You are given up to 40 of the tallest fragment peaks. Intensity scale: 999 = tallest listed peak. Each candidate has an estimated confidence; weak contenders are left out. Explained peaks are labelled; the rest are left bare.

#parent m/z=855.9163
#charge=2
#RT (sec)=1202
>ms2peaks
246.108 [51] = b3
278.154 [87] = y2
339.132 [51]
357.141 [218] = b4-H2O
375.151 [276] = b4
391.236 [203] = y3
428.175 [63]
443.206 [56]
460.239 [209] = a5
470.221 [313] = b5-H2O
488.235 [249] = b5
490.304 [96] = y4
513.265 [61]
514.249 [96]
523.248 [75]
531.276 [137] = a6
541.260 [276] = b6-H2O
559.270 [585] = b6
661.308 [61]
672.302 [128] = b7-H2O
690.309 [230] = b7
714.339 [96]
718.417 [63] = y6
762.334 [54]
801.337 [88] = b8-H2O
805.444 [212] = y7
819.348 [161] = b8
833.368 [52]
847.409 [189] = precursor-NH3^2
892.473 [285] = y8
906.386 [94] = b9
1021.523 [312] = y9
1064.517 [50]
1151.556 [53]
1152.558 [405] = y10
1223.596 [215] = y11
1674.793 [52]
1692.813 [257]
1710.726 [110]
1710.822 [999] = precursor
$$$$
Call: SGTELAMESSDIVLMK, probability 0.99
Chemical formula: C71H123N17O27S2
Calculated mass: 1709.8216 Da
Mass error: -2.1 ppm
Share of listed intensity explained: 84%
Bonds covered: 11 of 15
Protein: Heavy metal translocating P-type ATPase (Amuc_0876, B2UQH4)
Protein's organism: Akkermansia muciniphila

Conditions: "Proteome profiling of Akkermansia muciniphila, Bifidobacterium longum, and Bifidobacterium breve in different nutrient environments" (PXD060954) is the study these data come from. Taxon: Akkermansia muciniphila ATCC BAA-835. Conditions of this sample: strain: ATCC BAA-835; treatment: monoculture; medium: BHI base medium; material: cell pellet; time: 24 h. Protein digestion was performed with trypsin. Instrument: timsTOF Pro.